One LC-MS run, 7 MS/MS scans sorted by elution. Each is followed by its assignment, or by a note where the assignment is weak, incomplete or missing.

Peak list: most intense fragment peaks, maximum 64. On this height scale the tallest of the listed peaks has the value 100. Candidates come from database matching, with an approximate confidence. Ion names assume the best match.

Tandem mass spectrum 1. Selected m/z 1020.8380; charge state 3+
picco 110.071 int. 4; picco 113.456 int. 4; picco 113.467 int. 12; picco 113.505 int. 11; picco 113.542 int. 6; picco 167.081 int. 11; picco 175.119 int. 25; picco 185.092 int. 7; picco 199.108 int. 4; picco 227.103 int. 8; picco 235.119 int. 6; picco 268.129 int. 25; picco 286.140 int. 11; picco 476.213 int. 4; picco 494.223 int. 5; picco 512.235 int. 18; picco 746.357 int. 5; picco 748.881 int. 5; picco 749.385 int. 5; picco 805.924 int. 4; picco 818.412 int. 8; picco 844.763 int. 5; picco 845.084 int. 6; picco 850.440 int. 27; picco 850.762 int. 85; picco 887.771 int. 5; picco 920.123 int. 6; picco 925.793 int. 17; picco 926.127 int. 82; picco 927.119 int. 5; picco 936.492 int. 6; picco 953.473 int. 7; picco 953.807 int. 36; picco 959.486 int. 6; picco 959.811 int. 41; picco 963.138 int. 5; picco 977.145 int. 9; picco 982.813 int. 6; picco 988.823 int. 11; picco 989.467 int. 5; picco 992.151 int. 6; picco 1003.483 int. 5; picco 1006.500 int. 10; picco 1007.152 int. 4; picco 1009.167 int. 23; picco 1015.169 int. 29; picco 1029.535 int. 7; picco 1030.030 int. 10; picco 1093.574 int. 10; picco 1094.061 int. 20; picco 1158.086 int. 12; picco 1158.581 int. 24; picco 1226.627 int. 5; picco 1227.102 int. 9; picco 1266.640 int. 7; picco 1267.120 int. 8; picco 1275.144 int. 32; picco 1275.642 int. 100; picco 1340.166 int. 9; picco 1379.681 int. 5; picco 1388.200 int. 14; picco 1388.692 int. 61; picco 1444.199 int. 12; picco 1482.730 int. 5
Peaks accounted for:
1275.144 → y21^2
1015.169 → prec-NH3^3
175.119 → y1
268.129 → b3-H2O
1158.581 → y19^2 isotope
512.235 → b5
925.793 → y23^3
1388.200 → y23^2
1158.086 → y19^2
167.081 → b2-H2O
286.140 → b3
1030.030 → y17^2 isotope
1093.574 → y18^2
1266.640 → y21-NH3^2
1029.535 → y17^2
185.092 → b2
936.492 → y16^2
1003.483 → y8
749.385 → y13^2 isotope
748.881 → y13^2
1226.627 → y20^2
1379.681 → y23-NH3^2
494.223 → b5-H2O
746.357 → b7
110.071 → imm(H)
Peptide: PSTPEPHEQWYVLHVLSGQENSVRDR, probability 90%
Intensity explained: 31%
Protein: Transcription termination/antitermination protein NusG (nusG, B2UQY7)

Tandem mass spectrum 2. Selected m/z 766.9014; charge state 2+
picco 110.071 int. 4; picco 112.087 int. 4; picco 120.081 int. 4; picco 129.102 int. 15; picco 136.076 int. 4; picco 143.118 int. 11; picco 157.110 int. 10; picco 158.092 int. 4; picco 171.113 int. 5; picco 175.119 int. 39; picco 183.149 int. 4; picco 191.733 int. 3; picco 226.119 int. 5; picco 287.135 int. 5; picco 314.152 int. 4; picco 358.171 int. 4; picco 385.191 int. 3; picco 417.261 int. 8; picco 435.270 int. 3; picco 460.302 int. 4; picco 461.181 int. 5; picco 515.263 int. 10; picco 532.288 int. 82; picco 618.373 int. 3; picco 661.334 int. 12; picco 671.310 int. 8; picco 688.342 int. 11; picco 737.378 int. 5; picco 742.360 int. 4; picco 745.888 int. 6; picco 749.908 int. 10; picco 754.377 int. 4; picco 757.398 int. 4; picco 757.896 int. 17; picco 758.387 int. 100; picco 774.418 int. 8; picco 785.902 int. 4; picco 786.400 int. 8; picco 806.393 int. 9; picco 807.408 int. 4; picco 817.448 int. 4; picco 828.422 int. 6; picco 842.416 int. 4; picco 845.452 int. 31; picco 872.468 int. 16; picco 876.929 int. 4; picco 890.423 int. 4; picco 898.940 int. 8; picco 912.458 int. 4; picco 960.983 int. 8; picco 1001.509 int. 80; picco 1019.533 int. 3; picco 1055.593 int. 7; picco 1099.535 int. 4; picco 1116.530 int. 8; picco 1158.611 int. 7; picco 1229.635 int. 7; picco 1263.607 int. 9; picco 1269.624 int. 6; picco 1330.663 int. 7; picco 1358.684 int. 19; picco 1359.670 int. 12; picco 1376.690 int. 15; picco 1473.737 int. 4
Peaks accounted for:
758.387 → prec-NH3^2
532.288 → b4
1001.509 → y9
175.119 → y1
845.452 → b7
1358.684 → b12
757.896 → prec-H2O^2
872.468 → y8
1376.690 → y12
1359.670 → y12-NH3
661.334 → b5
688.342 → y6
515.263 → b4-NH3
157.110 → y1-H2O
1263.607 → y11
1116.530 → y10
774.418 → b6
417.261 → b3
1158.611 → b10
1229.635 → b11
1055.593 → b9
828.422 → b7-NH3
461.181 → y4-NH3
287.135 → y2-NH3
358.171 → y3-NH3
314.152 → int PLC
112.087 → imm(R-NH3)
158.092 → y1-NH3
120.081 → imm(F)
742.360 → y7-NH3
757.398 → b6-NH3
385.191 → int APLC
Peptide: RLFDEIAPLCAER, probability 99%
Intensity explained: 75%
Protein: Large ribosomal subunit protein bL17 (rplQ, B2UL54)

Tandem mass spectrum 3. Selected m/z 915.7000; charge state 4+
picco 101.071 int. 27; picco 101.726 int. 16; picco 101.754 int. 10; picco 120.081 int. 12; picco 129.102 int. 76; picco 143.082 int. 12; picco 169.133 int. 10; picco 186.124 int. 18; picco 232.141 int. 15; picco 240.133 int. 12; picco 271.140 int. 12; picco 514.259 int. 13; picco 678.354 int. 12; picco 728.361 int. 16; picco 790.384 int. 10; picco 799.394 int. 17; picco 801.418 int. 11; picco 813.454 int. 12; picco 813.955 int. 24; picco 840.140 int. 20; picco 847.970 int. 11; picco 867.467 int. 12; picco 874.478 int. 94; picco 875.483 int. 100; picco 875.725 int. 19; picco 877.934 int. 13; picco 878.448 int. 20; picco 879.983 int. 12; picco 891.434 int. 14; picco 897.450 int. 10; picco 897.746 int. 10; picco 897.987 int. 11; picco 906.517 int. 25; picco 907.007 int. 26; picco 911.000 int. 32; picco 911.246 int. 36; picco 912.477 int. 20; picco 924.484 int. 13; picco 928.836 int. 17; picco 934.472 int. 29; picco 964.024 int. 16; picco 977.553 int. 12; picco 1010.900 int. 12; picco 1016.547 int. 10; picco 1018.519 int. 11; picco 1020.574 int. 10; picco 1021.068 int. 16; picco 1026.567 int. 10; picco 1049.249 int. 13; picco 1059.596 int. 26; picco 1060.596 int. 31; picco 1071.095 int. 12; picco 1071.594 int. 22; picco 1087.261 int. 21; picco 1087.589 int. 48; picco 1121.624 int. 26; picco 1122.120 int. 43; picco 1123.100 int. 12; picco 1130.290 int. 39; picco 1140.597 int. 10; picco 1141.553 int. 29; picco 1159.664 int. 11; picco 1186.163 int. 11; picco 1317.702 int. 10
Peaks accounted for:
934.472 → b17^2
891.434 → y7
877.934 → b16^2
1018.519 → b19^2
790.384 → y6
Peptide: CKNDKRPEILGAEDANLPAGPDTISYTSWLDNR, probability 60%
Another precursor seems to contribute: AAQKDDVAIIDFKTTLDGKPVAEAVGKPVGFLEGR/4 at m/z 914.75, with b2 143.082, y2 232.141, b3 271.140, b5 514.259, y6 678.354, b7 728.361, b8 799.394, y8 874.478, b9 912.477, y10 1059.596, b11 1140.597

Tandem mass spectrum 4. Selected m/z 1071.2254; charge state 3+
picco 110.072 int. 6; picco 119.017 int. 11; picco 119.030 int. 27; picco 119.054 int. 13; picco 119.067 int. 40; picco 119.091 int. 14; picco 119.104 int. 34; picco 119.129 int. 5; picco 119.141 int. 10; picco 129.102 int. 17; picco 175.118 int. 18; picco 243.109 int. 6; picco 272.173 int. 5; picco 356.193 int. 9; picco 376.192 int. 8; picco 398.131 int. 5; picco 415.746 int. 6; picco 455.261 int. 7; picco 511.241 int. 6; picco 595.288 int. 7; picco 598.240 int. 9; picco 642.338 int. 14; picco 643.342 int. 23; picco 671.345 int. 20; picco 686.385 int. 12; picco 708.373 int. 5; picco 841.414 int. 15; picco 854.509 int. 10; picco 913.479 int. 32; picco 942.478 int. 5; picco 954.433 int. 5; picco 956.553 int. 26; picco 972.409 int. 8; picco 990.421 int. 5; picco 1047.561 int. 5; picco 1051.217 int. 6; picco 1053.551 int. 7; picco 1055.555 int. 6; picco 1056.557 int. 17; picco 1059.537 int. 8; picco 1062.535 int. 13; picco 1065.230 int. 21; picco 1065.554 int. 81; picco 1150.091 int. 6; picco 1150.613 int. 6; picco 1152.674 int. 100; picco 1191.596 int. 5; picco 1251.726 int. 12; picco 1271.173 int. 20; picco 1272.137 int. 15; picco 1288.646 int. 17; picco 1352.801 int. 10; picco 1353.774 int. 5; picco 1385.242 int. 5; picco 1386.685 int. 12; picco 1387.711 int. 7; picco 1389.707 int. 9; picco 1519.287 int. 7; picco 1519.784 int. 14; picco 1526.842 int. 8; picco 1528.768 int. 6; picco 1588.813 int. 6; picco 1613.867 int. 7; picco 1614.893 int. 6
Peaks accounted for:
1065.554 → prec-NH3^3
913.479 → b8
1065.230 → prec-H2O^3
671.345 → b6
1271.173 → y21^2
175.118 → y1
1519.784 → y26-NH3^2
1386.685 → b12
686.385 → y11^2
1519.287 → b26^2
415.746 → y7^2
1150.091 → y19^2
110.072 → imm(H)
1191.596 → b20^2
1353.774 → y11-H2O
Peptide: RLTNADLEKMVDTSHEWIIERTGIVER, probability 60%
Another precursor seems to contribute: NAGIVVAKTPAQMGAALAEAMK/2 at m/z 1071.58, with b3 243.109, b4 356.193, b5 455.261, b9 854.509, y13 1288.646, y16 1588.813

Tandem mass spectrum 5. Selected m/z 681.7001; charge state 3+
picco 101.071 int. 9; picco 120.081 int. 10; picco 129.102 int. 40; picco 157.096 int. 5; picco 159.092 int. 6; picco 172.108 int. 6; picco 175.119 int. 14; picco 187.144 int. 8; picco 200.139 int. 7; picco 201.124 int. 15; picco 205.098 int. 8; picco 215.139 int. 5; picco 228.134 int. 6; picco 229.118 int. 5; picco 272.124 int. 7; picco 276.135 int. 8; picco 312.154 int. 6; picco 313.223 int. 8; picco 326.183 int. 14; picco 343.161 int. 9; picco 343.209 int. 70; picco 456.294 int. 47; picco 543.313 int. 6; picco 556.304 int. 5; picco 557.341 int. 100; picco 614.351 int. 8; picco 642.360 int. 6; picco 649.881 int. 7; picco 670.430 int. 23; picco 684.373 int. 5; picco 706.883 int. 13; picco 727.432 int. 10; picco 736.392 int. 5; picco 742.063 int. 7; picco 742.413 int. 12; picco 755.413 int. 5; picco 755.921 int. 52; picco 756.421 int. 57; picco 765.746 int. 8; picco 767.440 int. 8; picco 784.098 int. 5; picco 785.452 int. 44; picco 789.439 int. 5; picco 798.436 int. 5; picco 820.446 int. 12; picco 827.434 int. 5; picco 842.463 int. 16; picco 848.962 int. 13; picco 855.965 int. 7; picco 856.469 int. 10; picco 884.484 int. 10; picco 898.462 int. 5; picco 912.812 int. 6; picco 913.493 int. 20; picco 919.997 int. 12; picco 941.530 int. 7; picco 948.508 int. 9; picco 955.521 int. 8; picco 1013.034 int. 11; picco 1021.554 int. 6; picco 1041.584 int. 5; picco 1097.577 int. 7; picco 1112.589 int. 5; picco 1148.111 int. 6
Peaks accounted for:
756.421 → y15^2 isotope
755.921 → y15^2
175.119 → y1
848.962 → y16^2
919.997 → y18^2
884.484 → y17^2
120.081 → imm(F)
948.508 → y19^2
276.135 → b3
205.098 → b2
649.881 → y13^2
159.092 → imm(W)
Peptide: FGAAWPDAARVLGLTAAEAR, probability 90%
Intensity explained: 23%
Protein: Sel1 domain protein repeat-containing protein (Amuc_1976, B2UNS3)
Another precursor seems to contribute: KAITEALDAKLEEVQAQADKAAVAGVDLTLPAR/5 at m/z 681.98, with b2 200.139, b3 313.223, y3 343.209, y4 456.294, b5 543.313, y5 557.341, b6 614.351, y6 670.430, b7 727.432, y7 785.452, b8 842.463, b9 913.493

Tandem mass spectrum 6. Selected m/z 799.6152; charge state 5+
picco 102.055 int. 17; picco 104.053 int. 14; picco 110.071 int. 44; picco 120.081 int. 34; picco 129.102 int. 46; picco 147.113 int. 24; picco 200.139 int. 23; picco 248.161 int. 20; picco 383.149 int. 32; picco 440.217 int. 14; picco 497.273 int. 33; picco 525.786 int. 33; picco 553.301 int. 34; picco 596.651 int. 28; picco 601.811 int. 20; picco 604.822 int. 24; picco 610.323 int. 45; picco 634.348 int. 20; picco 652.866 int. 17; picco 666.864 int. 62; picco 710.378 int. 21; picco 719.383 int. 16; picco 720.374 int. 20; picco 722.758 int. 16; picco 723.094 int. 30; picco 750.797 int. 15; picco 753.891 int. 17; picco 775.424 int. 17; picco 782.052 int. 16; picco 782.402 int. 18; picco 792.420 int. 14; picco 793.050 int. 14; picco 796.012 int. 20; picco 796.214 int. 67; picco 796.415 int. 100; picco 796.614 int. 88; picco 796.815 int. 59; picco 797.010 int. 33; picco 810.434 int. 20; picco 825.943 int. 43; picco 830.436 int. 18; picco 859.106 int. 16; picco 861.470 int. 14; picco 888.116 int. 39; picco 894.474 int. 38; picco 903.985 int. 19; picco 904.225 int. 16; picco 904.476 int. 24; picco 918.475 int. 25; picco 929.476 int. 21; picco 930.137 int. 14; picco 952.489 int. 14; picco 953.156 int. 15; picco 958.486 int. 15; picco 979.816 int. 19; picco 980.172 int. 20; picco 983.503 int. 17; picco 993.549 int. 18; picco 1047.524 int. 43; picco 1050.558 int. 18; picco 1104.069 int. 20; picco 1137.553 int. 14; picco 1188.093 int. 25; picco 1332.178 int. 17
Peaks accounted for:
796.415 → prec-NH3^5 isotope
796.614 → prec-NH3^5 2nd isotope
796.214 → prec-NH3^5
666.864 → b11^2
796.815 → prec-NH3^5 3rd isotope
129.102 → y1-H2O
610.323 → b10^2
110.071 → imm(H)
825.943 → y15^2
1047.524 → b18^2
888.116 → y24^3
894.474 → y16^2
120.081 → imm(F)
553.301 → b9^2
497.273 → y8^2
525.786 → y9^2
383.149 → b3
596.651 → y16^3
918.475 → b16^2
1188.093 → y21^2
147.113 → y1
604.822 → y11^2
710.378 → b12^2
929.476 → b24^3
810.434 → b14^2
720.374 → y19^3
1104.069 → b19^2
796.012 → prec-H2O^5
634.348 → y17^3
248.161 → y2
601.811 → b10-NH3^2
993.549 → y8
1050.558 → y9
775.424 → y14^2
753.891 → b13^2
102.055 → imm(E)
859.106 → y23^3
958.486 → b25^3
104.053 → imm(M)
440.217 → b7^2
Peptide: MNHPRKDLLNISSLTDEEIHTLLDSAGPMKELFTK, probability 99%
Intensity explained: 75%
Protein: Aspartate carbamoyltransferase catalytic subunit (pyrB, B2ULR3)

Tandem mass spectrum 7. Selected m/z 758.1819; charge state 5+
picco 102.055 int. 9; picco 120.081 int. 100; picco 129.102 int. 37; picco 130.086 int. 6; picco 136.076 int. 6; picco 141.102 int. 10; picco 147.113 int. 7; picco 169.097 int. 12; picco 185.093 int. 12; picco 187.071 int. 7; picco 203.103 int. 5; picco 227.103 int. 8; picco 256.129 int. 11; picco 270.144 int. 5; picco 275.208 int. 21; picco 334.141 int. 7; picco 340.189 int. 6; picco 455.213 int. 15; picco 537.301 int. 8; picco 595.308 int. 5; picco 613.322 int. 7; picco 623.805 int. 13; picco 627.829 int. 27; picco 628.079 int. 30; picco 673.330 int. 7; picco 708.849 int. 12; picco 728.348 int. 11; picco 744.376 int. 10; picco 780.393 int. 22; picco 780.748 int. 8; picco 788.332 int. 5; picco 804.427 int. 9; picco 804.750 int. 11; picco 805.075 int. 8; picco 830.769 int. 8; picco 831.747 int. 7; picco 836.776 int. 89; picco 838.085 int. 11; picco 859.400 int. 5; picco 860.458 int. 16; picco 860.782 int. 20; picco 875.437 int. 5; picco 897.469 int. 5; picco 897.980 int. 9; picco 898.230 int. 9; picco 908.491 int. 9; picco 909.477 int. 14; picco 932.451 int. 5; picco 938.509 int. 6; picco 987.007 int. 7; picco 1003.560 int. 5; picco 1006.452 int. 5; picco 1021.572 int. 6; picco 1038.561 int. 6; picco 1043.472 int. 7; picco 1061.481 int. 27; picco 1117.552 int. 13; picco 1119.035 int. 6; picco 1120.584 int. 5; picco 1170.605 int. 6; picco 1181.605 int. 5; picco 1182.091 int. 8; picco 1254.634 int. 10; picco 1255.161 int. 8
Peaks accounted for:
120.081 → imm(F)
836.776 → y23^3
129.102 → y1-H2O
1061.481 → b10
780.393 → y7
275.208 → y2
860.458 → y24^3
455.213 → int PEID
909.477 → y25^3
185.093 → b2-H2O
169.097 → int AP
256.129 → b3-H2O
728.348 → b7
141.102 → int AP-CO
1254.634 → y23^2
908.491 → y8
102.055 → imm(E)
804.427 → y22^3
227.103 → int PE
537.301 → y4
780.748 → y21^3
187.071 → int GE
147.113 → y1
334.141 → int FGE
613.322 → b6
1043.472 → b10-H2O
1038.561 → y19^2
136.076 → imm(Y)
130.086 → y1-NH3
1170.605 → y21^2
938.509 → y17^2
340.189 → int PEI
1119.035 → b20-NH3^2
1021.572 → y9
270.144 → int TAP
203.103 → b2
1003.560 → y9-H2O
932.451 → b9
595.308 → b6-H2O
Peptide: TTAPEIDFGEFAPATYAEWREAAVAALKGADFDKK, probability 99%
Intensity explained: 69%
Protein: Methylmalonyl-CoA mutase (Amuc_1984, B2UNS9)

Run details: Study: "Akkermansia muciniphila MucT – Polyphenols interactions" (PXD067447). Sample from Akkermansia muciniphila ATCC BAA-835. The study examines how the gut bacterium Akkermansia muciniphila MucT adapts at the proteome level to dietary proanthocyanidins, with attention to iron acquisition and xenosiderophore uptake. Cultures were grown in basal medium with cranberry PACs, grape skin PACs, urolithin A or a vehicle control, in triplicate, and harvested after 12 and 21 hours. Cell pellets lysed by sonication in Tris buffer, proteins reduced, alkylated and trypsin digested; peptides analysed by nanoLC-MS/MS on an nLC1000 with an Orbitrap Exploris 480. Sample conditions: strain: MucT (ATCC BAA-835); material: cells; medium: basal medium; treatment: vehicle control; time: 21 h. Protease used: trypsin. Instrument: Orbitrap Exploris 480 (fragmentation by HCD).